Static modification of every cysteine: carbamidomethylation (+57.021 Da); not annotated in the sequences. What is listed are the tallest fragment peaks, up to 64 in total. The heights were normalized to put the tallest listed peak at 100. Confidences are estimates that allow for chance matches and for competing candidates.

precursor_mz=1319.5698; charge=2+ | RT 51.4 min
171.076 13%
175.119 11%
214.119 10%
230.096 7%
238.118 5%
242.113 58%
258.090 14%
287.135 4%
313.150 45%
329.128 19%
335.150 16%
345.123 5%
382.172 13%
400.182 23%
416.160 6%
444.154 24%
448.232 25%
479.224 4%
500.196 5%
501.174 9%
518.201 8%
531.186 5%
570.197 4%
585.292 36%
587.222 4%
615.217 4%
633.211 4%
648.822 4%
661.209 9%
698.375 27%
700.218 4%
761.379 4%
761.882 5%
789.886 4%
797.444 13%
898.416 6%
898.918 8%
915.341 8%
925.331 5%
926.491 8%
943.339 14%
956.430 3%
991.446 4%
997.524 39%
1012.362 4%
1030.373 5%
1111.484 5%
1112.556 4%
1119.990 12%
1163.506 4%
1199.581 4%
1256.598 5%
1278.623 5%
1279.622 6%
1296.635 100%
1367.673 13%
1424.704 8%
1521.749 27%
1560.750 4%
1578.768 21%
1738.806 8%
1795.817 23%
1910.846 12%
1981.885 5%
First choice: [Carbamyl]-AGAASPCANGCGPGAPSDAEVLHLCR [fairly high]
PTMs: carbamylation on the N-terminus
Monoisotopic mass: 2637.1482 Da
Share of listed intensity explained: 64%
Bond coverage: 17 of 25
Taxon: Homo sapiens
Annotated peaks:
y1	175.119
y2	335.150
y3	448.232
y4	585.292
y5	698.375
y6	797.444
y7	926.491
y8	997.524
y9	1112.556
y10	1199.581
y11	1296.635
y12	1367.673
y13	1424.704
y14	1521.749
y14 2+	761.379
y15	1578.768
y15 2+	789.886
y16	1738.806
y17	1795.817
y17 2+	898.416
y11-H2O	1278.623
y11-NH3	1279.622
y15-H2O	1560.750
PC-CO internal	230.096
PC internal	258.090
GAAS internal	287.135
GAPS internal	313.150
PCA internal	329.128
SPC internal	345.123
ASPC internal	416.160
PSDAE internal	500.196
y14 2+ iso1	761.882
y17 2+ iso1	898.918

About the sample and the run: Species sampled: Homo sapiens. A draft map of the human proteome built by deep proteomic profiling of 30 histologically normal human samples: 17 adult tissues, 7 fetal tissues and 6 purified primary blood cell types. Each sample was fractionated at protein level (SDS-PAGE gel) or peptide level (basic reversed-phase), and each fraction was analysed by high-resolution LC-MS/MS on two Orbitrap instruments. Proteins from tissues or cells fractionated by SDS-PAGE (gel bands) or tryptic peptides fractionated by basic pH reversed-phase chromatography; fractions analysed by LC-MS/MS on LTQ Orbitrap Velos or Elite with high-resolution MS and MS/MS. The sample: clinical group: histologically normal; time: adult; material: CD4+ T cells; extract: basic reversed-phase peptide fractionation; method: basic reversed-phase fractionation, LTQ Orbitrap Elite; fraction: 16. Protease: trypsin. The spectra were recorded with HCD fragmentation.